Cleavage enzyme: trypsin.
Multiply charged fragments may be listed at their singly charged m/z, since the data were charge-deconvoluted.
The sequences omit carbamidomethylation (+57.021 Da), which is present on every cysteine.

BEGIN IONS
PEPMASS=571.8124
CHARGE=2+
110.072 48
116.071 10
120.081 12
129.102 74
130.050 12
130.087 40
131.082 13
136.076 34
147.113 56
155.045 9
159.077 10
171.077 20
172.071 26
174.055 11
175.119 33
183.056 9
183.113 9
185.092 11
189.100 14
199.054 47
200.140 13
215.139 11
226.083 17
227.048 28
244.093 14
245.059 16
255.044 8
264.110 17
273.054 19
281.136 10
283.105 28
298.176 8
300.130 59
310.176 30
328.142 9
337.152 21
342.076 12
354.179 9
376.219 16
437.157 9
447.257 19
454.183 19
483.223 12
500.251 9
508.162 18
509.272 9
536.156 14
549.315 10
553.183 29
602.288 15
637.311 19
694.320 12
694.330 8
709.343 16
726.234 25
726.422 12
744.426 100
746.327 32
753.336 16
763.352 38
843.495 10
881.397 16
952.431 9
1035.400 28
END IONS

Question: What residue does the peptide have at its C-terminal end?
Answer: Lysine (K)

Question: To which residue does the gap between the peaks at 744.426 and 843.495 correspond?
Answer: The difference is 99.069, which corresponds to valine (V), residue mass 99.068.

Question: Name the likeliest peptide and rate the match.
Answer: GNQVPSIAGTAK
Estimated probability: 99%

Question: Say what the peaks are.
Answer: y1-H2O = 129.102; y1-NH3 = 130.087; y1 = 147.113; b2-NH3 = 155.045; b2 = 172.071; y2-H2O = 200.140; b3-NH3 = 283.105; int. PSI = 298.176; b3 = 300.130; y4 = 376.219; y5 = 447.257; y8-H2O = 726.422; y8 = 744.426; y9 = 843.495

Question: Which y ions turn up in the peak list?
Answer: y1, y4, y5, y8 and y9.

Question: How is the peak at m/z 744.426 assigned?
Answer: The peak at m/z 744.426 belongs to y8, i.e. the last 8 residues (PSIAGTAK), charge 1+.

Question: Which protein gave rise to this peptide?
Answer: GDP-fucose protein O-fucosyltransferase 2 (LOC118278882, A0A9R0ERP7, Spodoptera frugiperda), residues 299 to 310.

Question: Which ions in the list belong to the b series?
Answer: b2 and b3.